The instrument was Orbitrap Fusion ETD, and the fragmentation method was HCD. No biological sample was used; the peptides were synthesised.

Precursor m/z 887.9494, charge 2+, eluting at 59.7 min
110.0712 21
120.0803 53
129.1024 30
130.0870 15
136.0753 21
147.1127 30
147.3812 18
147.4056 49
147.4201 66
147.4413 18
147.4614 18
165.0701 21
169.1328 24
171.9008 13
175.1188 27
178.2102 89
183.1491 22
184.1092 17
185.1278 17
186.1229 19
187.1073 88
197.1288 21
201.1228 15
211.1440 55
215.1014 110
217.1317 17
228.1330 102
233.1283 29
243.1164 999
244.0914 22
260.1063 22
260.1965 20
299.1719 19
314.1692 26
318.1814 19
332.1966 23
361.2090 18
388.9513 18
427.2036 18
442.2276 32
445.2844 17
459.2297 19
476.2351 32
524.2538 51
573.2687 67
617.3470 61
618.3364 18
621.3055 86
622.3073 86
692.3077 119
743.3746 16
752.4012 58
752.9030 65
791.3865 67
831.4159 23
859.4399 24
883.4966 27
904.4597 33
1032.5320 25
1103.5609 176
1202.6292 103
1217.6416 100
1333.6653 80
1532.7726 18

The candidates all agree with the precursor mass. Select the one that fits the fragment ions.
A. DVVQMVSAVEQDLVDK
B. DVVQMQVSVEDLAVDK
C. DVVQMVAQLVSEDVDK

DVVQMVAQLVSEDVDK, choice C.

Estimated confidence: very strong
Peak labels: {"y1-H2O": 129.1024, "y1-NH3": 130.0870, "y1": 147.1127, "a2": 187.1073, "b2": 215.1014, "int. VAQ": 299.1719, "b3": 314.1692, "y3": 361.2090, "b4": 442.2276, "y4": 476.2351, "b5": 573.2687, "y6": 692.3077, "b7": 743.3746, "y7": 791.3865, "y8": 904.4597, "y9": 1032.5320, "y10": 1103.5609, "y11": 1202.6292, "y12": 1333.6653}